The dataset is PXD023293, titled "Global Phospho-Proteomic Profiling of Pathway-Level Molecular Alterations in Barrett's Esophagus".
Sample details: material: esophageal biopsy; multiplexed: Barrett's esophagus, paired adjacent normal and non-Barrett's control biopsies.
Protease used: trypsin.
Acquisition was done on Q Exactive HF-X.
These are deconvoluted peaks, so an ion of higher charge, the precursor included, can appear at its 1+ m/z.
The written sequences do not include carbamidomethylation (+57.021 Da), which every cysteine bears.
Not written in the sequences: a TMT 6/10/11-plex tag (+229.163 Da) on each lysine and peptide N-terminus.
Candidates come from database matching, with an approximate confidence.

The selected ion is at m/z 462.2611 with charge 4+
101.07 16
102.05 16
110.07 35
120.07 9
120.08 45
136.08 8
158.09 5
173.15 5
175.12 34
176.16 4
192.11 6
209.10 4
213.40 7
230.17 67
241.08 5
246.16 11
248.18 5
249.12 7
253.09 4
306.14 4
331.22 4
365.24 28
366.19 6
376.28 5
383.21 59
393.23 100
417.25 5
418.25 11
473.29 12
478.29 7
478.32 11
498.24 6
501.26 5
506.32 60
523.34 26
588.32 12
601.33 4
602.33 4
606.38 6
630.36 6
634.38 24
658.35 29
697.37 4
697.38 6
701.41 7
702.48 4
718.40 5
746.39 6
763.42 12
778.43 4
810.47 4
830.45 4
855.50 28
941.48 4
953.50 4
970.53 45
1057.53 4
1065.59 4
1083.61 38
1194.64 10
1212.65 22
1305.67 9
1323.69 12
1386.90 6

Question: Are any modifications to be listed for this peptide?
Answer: No, nothing to report.

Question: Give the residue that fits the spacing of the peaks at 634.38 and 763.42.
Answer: The distance between the peaks is 129.04, which fits the residue mass of glutamate (E), 129.04.

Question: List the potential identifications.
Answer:
- YLQELDKDHAR [99%]

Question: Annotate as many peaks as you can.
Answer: 101.07 imm(Q) | 102.05 imm(E) | 110.07 imm(H) | 136.08 imm(Y) | 158.09 y1-NH3 | 175.12 y1 | 192.11 y3++ | 209.10 internal HA | 230.17 whole tag | 246.16 y2 | 253.09 internal DH | 365.24 a1 | 366.19 y3-NH3 | 383.21 y3 | 393.23 b1 | 473.29 internal DK | 478.32 a2 | 498.24 y4 | 506.32 b2 | 588.32 internal DKD | 606.38 a3 | 634.38 b3 | 701.41 internal LDKD | 718.40 y10-H2O++ | 746.39 b4-NH3 | 763.42 b4 | 855.50 y5 | 953.50 y6-NH3 | 970.53 y6 | 1065.59 y7-H2O | 1083.61 y7 | 1194.64 y8-H2O | 1212.65 y8 | 1323.69 y9-NH3

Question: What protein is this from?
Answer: 3-galactosyl-N-acetylglucosaminide 4-alpha-L-fucosyltransferase FUT3 (FUT3, P21217), residues 305 to 315 (other genes whose proteins hold it: 2).